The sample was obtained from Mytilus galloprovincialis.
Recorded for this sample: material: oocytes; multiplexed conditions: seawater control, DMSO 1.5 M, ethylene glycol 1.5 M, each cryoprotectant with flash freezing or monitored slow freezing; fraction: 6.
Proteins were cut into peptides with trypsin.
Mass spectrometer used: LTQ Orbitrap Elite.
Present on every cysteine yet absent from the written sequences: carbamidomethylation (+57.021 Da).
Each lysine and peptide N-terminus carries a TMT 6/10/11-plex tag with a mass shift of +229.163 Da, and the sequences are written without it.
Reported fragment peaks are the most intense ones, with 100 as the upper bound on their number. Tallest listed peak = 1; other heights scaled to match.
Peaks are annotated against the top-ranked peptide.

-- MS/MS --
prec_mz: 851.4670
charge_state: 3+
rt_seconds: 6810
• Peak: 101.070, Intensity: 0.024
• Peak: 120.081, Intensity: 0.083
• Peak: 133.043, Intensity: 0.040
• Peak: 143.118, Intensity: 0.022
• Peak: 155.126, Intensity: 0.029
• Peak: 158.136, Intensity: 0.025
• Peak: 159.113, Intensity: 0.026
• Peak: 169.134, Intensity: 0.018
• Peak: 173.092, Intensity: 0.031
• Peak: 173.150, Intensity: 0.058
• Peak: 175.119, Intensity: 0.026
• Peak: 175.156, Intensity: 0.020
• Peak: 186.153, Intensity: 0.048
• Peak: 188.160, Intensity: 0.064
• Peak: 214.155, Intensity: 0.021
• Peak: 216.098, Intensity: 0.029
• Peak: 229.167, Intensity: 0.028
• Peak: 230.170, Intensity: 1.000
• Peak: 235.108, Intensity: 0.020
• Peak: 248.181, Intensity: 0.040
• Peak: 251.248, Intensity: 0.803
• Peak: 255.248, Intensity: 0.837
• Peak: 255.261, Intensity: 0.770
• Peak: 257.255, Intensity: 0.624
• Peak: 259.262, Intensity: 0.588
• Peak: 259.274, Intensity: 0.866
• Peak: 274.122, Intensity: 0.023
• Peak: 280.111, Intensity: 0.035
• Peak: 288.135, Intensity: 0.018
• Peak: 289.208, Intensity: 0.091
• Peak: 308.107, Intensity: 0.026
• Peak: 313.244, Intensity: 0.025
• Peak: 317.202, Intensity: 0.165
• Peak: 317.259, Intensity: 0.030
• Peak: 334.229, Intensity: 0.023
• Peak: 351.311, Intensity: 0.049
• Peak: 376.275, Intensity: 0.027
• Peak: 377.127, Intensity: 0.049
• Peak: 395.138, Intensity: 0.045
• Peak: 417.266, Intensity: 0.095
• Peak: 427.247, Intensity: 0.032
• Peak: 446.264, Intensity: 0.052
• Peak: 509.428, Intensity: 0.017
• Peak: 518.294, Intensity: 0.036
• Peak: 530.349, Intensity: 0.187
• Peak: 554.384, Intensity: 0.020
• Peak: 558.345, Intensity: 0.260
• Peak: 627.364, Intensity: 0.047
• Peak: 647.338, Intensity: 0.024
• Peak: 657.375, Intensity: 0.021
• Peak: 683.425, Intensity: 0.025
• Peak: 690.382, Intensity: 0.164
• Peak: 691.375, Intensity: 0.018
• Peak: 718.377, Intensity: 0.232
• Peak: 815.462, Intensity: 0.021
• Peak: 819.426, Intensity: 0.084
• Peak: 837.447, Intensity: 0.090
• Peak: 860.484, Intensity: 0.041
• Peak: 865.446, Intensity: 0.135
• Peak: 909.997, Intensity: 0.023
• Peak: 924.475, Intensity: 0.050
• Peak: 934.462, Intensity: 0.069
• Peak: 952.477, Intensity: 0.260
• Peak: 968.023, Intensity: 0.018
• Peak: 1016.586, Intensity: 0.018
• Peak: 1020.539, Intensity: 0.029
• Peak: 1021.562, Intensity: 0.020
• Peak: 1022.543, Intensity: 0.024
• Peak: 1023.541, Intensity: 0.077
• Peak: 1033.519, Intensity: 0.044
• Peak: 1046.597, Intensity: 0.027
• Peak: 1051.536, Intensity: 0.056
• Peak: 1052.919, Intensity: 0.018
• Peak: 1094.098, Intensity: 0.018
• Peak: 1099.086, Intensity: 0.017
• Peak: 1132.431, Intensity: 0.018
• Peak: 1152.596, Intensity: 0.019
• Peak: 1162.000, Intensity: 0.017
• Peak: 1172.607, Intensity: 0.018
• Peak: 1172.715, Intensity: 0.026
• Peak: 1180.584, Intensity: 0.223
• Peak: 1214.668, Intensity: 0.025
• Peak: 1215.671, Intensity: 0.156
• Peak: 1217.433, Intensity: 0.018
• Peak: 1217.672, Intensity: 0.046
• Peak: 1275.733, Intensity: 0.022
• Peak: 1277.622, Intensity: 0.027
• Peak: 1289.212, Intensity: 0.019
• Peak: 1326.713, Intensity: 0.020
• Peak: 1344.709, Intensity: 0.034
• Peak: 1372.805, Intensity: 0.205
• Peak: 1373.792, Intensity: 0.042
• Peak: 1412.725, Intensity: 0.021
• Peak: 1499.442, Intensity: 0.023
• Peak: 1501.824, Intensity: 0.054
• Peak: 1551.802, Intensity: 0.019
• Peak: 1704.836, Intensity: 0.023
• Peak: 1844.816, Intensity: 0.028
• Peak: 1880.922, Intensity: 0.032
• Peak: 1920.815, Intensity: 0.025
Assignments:
m/z 173.092: y2
m/z 530.349: y3
m/z 690.382: y4
m/z 819.426: y5
m/z 1275.733: y7
m/z 1372.805: y8
m/z 317.202: b1
m/z 558.345: b3
m/z 718.377: b4
m/z 865.446: b5
m/z 952.477: b6
m/z 1051.536: b7
m/z 1180.584: b8
m/z 427.247: b2-H2O
m/z 934.462: b6-H2O
m/z 289.208: a1
m/z 417.266: a2
m/z 837.447: a5
m/z 924.475: a6
m/z 1152.596: a8
m/z 377.127: internal CFS-H2O
m/z 395.138: internal CFS
m/z 554.384: internal PVK
m/z 647.338: internal KEC
m/z 683.425: internal EPVK
m/z 101.070: imm. Q
m/z 120.081: imm. F
m/z 133.043: imm. C(cam)
m/z 230.170: intact tag
ID: SQICFSVEPVKECKPG (confidence 99%)
Theoretical neutral mass: 2551.3747 Da; Matched intensity: 37%; Bond coverage: 12 of 15; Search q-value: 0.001; Protein: Vitellogenin (MGAL_10B083961, A0A8B6F3S5); Protein's organism: Mytilus galloprovincialis; Neutral mass: 2551.379 Da; Peptide ends: one end was not made by the enzyme